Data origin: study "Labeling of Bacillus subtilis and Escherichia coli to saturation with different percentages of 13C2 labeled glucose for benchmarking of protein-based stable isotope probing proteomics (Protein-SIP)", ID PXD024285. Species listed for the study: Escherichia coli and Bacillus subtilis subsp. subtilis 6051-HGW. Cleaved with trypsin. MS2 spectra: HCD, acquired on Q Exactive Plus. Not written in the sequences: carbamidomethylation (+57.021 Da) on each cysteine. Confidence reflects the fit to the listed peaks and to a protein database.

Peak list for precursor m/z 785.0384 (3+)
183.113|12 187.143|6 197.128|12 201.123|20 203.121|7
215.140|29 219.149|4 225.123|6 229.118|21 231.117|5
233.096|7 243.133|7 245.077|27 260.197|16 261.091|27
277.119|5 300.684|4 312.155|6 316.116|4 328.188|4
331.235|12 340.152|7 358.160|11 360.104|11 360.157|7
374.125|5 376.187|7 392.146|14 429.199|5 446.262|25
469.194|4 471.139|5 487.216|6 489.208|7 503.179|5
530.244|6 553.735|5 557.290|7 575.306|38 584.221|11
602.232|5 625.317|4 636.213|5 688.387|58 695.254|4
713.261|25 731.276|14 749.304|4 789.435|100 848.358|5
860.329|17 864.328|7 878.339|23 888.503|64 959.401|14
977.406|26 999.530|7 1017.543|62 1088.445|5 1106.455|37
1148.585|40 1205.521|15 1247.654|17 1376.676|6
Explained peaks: {"260.197": "y2", "331.235": "y3", "446.262": "y4", "575.306": "y5", "688.387": "y6", "789.435": "y7", "888.503": "y8", "1017.543": "y9", "1148.585": "y10", "1247.654": "y11", "243.133": "b2", "358.160": "b3", "602.232": "b5", "731.276": "b6", "878.339": "b7", "977.406": "b8", "1106.455": "b9", "1205.521": "b10", "557.290": "y5-H2O", "999.530": "y9-H2O", "225.123": "b2-H2O", "340.152": "b3-H2O", "469.194": "b4-H2O", "584.221": "b5-H2O", "713.261": "b6-H2O", "860.329": "b7-H2O", "959.401": "b8-H2O", "1088.445": "b9-H2O", "215.140": "a2", "183.113": "internal VT-H2O", "201.123": "internal VT", "203.121": "internal VM-CO", "229.118": "internal LD", "231.117": "internal VM", "233.096": "internal ME-CO", "245.077": "internal DE", "261.091": "internal ME", "277.119": "internal EF", "316.116": "internal EDA", "328.188": "internal VEV", "360.104": "internal DED", "360.157": "internal EVM", "376.187": "internal EFV", "392.146": "internal DEF", "429.199": "internal LEDA"}
Proposed sequence: ELDEDEFVEVMEVTLEDALK
Conf.: almost certain
Mods: none
Theoretical neutral mass: 2352.0930 Da
Precursor error: +0.1 ppm
Intensity explained: 89%
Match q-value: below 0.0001
Source protein: ADP-ribose pyrophosphatase (nudF, P54570)
Protein positions: 137-156
Measured neutral mass: 2352.093 Da
Stretches of unproven order: E1-L2, E4-D5, L19-K20